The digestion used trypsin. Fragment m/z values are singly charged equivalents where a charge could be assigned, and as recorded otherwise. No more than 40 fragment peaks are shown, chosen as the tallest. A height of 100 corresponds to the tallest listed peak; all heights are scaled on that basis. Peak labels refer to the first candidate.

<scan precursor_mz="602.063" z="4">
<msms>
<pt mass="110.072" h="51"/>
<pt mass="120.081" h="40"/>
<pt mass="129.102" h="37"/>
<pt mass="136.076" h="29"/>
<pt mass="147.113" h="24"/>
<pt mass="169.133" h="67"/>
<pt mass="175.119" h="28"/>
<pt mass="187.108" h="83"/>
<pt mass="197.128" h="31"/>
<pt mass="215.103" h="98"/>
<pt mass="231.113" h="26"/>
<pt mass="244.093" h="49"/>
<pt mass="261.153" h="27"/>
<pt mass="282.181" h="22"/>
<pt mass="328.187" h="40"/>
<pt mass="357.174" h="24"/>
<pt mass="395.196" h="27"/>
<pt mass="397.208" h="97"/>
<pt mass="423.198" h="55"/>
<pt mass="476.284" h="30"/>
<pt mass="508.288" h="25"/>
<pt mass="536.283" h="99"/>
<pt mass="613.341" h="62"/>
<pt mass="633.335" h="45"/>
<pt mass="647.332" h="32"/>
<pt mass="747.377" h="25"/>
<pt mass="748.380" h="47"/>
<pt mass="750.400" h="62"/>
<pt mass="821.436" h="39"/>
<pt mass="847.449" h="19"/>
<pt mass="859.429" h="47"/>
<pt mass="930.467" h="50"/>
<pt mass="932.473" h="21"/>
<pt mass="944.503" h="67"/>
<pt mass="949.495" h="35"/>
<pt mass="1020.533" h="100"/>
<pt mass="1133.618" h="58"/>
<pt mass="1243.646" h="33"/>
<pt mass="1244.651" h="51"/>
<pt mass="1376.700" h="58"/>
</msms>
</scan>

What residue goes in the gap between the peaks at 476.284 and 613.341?
Observed difference: 137.057. Matching residue: histidine (H). Residue mass: 137.059.

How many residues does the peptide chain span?
22 amino acid residues.

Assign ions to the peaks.
1020.533	y9
536.283	b5
215.103	b2
397.208	int. PEAV
187.108	a2
613.341	y5
750.400	y6
1376.700	y12
1133.618	y10
423.198	b4
1244.651	y11-17
110.072	imm(H)
930.467	b9
244.093	int. DQ
859.429	b8
633.335	b6
821.436	y7
949.495	y8
476.284	y4
175.119	y1
508.288	a5
357.174	int. DQL
932.473	y8-17

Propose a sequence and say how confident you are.
#1 DVAHLPPEAVDQLAQAHHTLSR (99%)

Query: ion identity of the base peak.
At m/z 1020.533 the ion is y9, which denotes the last 9 residues (AQAHHTLSR), charge 1+.